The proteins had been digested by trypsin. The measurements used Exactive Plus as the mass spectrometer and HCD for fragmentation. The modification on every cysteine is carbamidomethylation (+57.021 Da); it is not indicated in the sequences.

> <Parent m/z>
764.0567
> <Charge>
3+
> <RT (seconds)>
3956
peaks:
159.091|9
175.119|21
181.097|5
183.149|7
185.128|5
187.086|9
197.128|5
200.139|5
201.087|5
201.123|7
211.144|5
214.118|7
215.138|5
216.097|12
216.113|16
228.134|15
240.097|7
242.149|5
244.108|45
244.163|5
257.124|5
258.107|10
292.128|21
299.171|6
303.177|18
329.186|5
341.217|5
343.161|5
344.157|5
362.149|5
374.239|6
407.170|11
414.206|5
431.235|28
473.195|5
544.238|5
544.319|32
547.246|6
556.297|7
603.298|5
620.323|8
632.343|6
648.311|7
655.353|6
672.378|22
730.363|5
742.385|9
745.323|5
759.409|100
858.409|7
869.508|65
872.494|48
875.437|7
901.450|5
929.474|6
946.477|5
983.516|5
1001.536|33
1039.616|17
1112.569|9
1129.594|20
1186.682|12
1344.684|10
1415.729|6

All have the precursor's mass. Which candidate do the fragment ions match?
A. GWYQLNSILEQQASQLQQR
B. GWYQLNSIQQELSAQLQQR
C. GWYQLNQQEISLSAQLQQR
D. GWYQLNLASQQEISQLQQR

Option D.

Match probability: 0.99
Peaks accounted for: y6 = 759.41, y7 = 872.49, b2 = 244.11, y8 = 1001.54, y4 = 544.32, y3 = 431.24, y5 = 672.38, y1 = 175.12, int YQ = 292.13, y9 = 1129.59, y2 = 303.18, a2 = 216.11, int LN = 228.13, int SQ = 216.10, b3 = 407.17, y11 = 1344.68, int QE = 258.11, Imm-W = 159.09, y6-NH3 = 742.39, y9-NH3 = 1112.57, y10-H2O^2 = 620.32, b7-NH3 = 858.41, int IS = 201.12, b5 = 648.31, int QE-H2O = 240.10, b7 = 875.44, y9-H2O^2 = 556.30, y5-NH3 = 655.35, y12 = 1415.73, int NLA = 299.17, int QL = 242.15, b6-NH3 = 745.32, b8 = 946.48, int SQQE = 473.20, y8-H2O = 983.52, int LN-CO = 200.14, y3-NH3 = 414.21, int LA = 185.13, int QQ = 257.12, int SQQ = 344.16, int LNL = 341.22
Further peaks fit a co-eluting peptide: AAAEFGIPVIADGGIK, 2+, precursor 764.92. Ions: b3 = 214.12, b4 = 343.16, y4 = 374.24, b6 = 547.25, y9 = 869.51, y11 = 1039.62, y12 = 1186.68